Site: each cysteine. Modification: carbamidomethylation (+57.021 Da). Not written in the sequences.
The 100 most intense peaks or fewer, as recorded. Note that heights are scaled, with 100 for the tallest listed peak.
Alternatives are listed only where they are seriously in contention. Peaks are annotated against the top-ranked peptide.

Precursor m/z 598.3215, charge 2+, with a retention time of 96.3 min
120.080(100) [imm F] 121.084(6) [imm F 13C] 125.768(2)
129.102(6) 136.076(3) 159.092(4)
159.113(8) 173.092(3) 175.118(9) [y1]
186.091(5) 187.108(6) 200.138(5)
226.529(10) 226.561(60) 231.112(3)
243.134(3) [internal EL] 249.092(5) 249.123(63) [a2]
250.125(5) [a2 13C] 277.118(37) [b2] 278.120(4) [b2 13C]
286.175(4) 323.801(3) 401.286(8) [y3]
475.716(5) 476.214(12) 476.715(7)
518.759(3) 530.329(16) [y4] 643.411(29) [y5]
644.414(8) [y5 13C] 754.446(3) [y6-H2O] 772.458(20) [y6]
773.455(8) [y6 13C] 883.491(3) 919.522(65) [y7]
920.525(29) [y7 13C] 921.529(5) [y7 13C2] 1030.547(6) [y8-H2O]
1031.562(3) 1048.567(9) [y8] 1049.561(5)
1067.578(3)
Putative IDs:
1) FEFELEILR (confidence 99%)
Share of listed intensity explained: 72% | Bond coverage: 7 of 8 | From protein: Lon protease (lon, A0ABX5QTJ4) | Protein positions: 134-142 | Observed mass: 1194.628 Da | Specificity: one end was not made by the enzyme

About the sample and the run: The sample material stems from Fervidobacterium changbaicum. Conditions of this sample: strain: CBS-1; genome: CP026721. The protease used was trypsin. Instrument = Orbitrap Exploris 480.